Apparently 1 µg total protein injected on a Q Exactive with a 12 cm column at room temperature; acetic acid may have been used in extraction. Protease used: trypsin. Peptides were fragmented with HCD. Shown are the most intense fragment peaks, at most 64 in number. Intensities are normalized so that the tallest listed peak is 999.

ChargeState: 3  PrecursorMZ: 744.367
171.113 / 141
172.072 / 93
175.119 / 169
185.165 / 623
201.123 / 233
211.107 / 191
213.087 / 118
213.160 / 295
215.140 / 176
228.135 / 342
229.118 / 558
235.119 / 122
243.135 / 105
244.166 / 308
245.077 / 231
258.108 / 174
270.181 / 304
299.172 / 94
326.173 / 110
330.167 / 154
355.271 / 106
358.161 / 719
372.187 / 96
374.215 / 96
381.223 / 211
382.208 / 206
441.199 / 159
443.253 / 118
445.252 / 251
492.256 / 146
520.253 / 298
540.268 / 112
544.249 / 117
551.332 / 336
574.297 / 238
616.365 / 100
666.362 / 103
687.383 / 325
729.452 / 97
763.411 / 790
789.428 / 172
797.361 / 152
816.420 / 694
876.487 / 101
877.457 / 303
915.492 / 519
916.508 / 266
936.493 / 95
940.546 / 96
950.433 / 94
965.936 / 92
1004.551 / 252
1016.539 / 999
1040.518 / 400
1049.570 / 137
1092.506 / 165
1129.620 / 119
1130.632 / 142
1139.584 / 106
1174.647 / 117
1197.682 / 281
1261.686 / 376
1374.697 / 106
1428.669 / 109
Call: VIGIQEYDCAVYNPDGIHPK, 99%
Modifications: none
Chemical formula: C100H151N25O31S
Bonds covered: 11 of 19
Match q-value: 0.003
Order not fixed by the main ion series: V1-I2, I4-Y7, D8-A10, G16-I17, P19-K20
Annotated peaks: a2 = 185.17 | b2 = 213.16 | y2 = 244.17 | b3 = 270.18 | GIQ internal = 299.17 | y3 = 381.22 | y7^2 = 382.21 | PDGIH internal = 520.25 | y5 = 551.33 | y6 = 666.36 | y7 = 763.41 | y8 = 877.46 | y9 = 1040.52 | b10 = 1092.51 | y10 = 1139.58 | y13 = 1428.67